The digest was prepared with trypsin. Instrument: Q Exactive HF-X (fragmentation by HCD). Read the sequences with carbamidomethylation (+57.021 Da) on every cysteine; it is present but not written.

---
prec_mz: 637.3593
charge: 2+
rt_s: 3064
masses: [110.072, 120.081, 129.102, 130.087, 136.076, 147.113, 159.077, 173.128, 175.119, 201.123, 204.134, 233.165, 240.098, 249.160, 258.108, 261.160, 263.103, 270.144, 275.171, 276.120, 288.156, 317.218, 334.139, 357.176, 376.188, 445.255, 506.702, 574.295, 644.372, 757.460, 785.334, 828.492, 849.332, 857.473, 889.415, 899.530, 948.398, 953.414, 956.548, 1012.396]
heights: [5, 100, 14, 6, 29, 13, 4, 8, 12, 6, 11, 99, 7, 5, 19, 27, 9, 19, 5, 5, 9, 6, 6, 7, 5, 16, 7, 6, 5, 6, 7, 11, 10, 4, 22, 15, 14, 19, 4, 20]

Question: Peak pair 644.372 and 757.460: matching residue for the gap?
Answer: A difference of 113.088 is observed; it matches leucine or isoleucine (L/I), residue mass 113.084.

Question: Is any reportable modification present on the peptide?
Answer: No modification to report.

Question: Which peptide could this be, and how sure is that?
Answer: SSTVAALQQLGAK
How sure: very strong, 99%
Runners-up: none found

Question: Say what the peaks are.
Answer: 147.113 y1+; 275.171 y3+; 644.372 y6+; 757.460 y7+; 828.492 y8+; 899.530 y9+; 276.120 b3+; 129.102 y1-H2O+; 130.087 y1-NH3+; 201.123 y2-NH3+; 258.108 b3-H2O+; 357.176 b4-H2O+